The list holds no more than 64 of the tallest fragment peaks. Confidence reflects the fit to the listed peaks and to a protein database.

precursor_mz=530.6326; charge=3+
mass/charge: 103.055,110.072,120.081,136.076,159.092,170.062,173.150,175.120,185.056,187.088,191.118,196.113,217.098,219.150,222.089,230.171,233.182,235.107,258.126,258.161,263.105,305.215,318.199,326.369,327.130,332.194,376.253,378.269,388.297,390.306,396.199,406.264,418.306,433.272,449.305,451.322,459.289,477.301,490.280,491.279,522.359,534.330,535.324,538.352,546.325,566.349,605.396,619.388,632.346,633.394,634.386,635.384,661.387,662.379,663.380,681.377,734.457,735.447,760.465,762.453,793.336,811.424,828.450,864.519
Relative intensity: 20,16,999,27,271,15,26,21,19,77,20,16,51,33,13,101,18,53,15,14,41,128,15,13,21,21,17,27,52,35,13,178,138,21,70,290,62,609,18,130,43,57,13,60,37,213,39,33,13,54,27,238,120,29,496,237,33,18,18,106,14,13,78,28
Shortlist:
#1 (+304.21)-TAWVFDDK(+304.21)	99%
Mods: a TMTpro tag on the N-terminus and a TMTpro tag on K8
Molecular formula: C62[13C]14H114N12[15N]4O20
Error: +0.8 ppm
Bonds covered: 7 of 7
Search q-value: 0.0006
Protein match: Eukaryotic translation initiation factor 2 subunit 1 (Eif2s1, Q6ZWX6)
Location: 134-141
Protein's organism: Mus musculus
Neutral mass: 1588.876 Da
Matched peaks: immonium F = 120.081, immonium W = 159.092, FD-CO internal = 235.107, AW internal = 258.126, FD internal = 263.105, intact tag = 305.215, a1 = 378.269, b1 = 406.264, a2 = 449.305, y1 = 451.322, b2-H2O = 459.289, b2 = 477.301, y2 = 566.349, a3 = 635.384, b3 = 663.380, y3 = 681.377, a4 = 734.457, b4 = 762.453, y4-NH3 = 811.424, y4 = 828.450

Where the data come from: The sample comes from Mus musculus. The sample: material: medial prefrontal cortex. Digestion protease: trypsin. The spectra were recorded on Orbitrap Fusion Lumos.